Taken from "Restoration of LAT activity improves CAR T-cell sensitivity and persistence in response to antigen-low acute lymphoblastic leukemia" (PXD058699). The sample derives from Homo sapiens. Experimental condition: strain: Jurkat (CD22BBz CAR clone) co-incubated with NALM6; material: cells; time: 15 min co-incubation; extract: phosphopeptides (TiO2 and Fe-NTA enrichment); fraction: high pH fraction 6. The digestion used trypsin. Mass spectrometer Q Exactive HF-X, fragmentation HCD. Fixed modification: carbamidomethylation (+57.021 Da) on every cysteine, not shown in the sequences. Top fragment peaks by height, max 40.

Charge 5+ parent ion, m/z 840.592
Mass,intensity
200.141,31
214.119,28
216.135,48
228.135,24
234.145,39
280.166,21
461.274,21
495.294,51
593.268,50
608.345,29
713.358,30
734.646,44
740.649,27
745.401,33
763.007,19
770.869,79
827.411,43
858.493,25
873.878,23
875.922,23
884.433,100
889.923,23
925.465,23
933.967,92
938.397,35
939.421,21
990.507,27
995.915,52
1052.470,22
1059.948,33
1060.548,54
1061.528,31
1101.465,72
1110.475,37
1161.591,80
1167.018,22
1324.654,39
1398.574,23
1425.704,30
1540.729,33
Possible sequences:
- SKS[Phospho]PLPPEEEAKDEEEDQTLVNLDTYTSDLHFQVSK, 95%
Modifications: phosphorylation on S3
Intensity explained: 87%
Backbone bonds with an ion: 20 of 35
Protein match: Heterogeneous nuclear ribonucleoprotein U-like protein 2 (HNRNPUL2, Q1KMD3)
Species: Homo sapiens
Residues whose order the peaks leave open: S1-K2, S3-L5, P6-E15, S28-D29, Q33-V34, S35-K36
Interpreted peaks:
y15^2+: 884.433
y16^2+: 933.967
y10: 1161.591
y13^2+: 770.869
b19-H2O^2+: 1101.465
y9: 1060.548
b17^2+: 995.915
b5-H3PO4: 495.294
b5: 593.268
b2: 216.135
y14^2+: 827.411
y11: 1324.654
y2: 234.145
b19^2+: 1110.475
b16^2+: 938.397
b18^2+: 1059.948
y13: 1540.729
y6: 745.401
int(AK): 200.141
y12^2+: 713.358
y12: 1425.704
y5: 608.345
int(VN): 214.119
b19^3+: 740.649
y17^2+: 990.507
y7: 858.493
int(NL): 228.135
y15-NH3^2+: 875.922
y16-NH3^2+: 925.465
b15^2+: 873.878
b20^2+: 1167.018
y4: 461.274